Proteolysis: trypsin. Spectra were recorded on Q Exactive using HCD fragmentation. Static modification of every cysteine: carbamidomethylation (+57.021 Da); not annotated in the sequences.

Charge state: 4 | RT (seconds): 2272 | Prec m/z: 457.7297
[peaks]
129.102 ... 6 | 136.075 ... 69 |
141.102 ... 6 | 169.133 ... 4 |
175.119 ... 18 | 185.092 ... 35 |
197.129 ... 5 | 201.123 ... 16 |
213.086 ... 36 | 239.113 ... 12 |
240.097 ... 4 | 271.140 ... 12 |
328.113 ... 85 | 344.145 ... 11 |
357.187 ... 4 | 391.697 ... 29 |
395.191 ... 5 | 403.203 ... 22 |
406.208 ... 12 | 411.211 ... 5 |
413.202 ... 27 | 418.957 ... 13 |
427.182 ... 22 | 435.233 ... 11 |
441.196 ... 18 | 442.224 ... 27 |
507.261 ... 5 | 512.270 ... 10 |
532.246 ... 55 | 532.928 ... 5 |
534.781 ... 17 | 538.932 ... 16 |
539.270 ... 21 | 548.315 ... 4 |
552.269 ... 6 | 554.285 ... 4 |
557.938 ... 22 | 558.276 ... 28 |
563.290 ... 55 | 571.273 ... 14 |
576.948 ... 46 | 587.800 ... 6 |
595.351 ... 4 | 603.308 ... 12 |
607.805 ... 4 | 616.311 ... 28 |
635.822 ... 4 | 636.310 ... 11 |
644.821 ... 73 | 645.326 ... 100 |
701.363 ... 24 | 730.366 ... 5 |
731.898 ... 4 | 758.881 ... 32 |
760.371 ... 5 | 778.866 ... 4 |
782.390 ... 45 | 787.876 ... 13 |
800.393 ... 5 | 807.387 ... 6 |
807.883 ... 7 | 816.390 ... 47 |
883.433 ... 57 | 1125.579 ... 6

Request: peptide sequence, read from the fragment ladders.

Charge 4+ and m/z 457.7297 put the neutral mass of the precursor at 1826.890 Da.

y series, reading in from the C-terminus, initial value water plus a proton (19.018):
y1 175.119: +156.101 = R
y3 403.203: +228.084 = a gap (could be M + P, or N + N, in either order)
y4 532.246: +129.043 = E
y5 645.326: +113.080 = L/I
y6 782.390: +137.064 = H
y7 883.433: +101.043 = T
y(n) 1125.579: +242.146 = a gap (could be E + L/I, or K + N, in either order)
From the final y ion to the whole peptide (MH+): 702.32 = an open gap

b series, read from the N-terminus, beginning at a proton (1.007):
b2 197.129: +196.122 = a gap (could be P + V, in either order)
b4 427.182: +230.053 = tentatively D + D

Between the cleavages of b 427.182 and y 1125.579, by the precursor mass: 276.14 = a gap (could be L/I + Y, in either order)

These steps get as far as [gap 196.122][gap 230.053][gap 276.14][gap 242.146]THLE[gap 228.084]R, leaving the gaps open. L = Leu or Ile.

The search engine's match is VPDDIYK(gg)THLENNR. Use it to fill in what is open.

196.122 = VP (calculated 196.121)
230.053 = DD (calculated 230.054)
276.14 = IY (calculated 276.147)
242.146 = K(gg) (calculated 242.138)
228.084 = NN (calculated 228.086)
Peptide mass: 1826.891 Da (calculated).

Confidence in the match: 0.99
Assignments: 136.075 -> imm. Y | 169.133 -> a(2) | 175.119 -> y(1) | 185.092 -> internal PD-CO | 197.129 -> b(2) | 213.086 -> internal PD | 239.113 -> internal TH | 328.113 -> internal PDD | 344.145 -> internal DDI | 391.697 -> y(6)++ | 395.191 -> b(9)+++ | 403.203 -> y(3) | 406.208 -> internal YK(gg) | 427.182 -> b(4) | 441.196 -> internal PDDI | 442.224 -> y(7)++ | 532.246 -> y(4) | 554.285 -> y(8)-H2O++ | 563.290 -> y(8)++ | 576.948 -> y(13)+++ | 635.822 -> y(9)-H2O++ | 636.310 -> y(9)-NH3++ | 644.821 -> y(9)++ | 645.326 -> y(5) | 701.363 -> y(10)++ | 758.881 -> y(11)++ | 782.390 -> y(6) | 807.387 -> y(12)-H2O++ | 807.883 -> y(12)-NH3++ | 816.390 -> y(12)++ | 883.433 -> y(7) | 1125.579 -> y(8)